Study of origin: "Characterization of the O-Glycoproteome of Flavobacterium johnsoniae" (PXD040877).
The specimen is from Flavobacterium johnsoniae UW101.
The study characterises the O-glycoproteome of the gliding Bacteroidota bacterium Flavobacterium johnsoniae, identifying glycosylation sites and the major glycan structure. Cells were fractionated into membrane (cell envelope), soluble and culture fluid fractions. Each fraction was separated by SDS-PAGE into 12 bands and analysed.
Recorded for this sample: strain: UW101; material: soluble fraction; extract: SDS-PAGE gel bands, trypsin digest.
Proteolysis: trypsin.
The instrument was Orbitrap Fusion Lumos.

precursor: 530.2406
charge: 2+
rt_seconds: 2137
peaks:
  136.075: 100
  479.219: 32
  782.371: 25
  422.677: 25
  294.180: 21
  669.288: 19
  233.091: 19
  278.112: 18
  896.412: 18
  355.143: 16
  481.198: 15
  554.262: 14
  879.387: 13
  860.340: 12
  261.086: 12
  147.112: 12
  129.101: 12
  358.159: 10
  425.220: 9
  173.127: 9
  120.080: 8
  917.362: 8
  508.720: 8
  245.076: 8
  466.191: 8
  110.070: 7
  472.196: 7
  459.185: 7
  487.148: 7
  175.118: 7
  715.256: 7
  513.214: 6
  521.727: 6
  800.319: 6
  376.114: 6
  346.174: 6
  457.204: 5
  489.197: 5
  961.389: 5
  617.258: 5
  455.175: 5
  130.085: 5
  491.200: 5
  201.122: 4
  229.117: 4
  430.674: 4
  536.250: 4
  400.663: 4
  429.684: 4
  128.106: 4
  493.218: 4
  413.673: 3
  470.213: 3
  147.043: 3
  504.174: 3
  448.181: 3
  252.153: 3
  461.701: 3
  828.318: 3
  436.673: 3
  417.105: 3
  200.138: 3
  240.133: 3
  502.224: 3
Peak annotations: 120.080 imm(F); 129.101 y1-H2O; 130.085 y1-NH3; 136.075 imm(Y); 147.112 y1; 201.122 internal LD-CO; 229.117 internal LD; 245.076 internal DE; 261.086 b2-NH3; 278.112 b2; 294.180 y2; 358.159 internal LDE; 376.114 internal DEM; 425.220 y3; 489.197 b4-NH3; 521.727 precursor-NH3++; 536.250 y4-H2O; 554.262 y4; 617.258 b5-H2O; 669.288 y5; 782.371 y6; 879.387 y7-NH3; 896.412 y7
Assignment: YNLDEMFK [0.99]
Mods: none; Formula: C48H70N10O15S; Explained intensity: 54%; Cleavages seen: 7 of 7; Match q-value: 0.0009; Source protein: Cupin domain-containing protein (Fjoh_0348, A5FN43); Taxon: Flavobacterium johnsoniae; Measured neutral mass: 1058.467 Da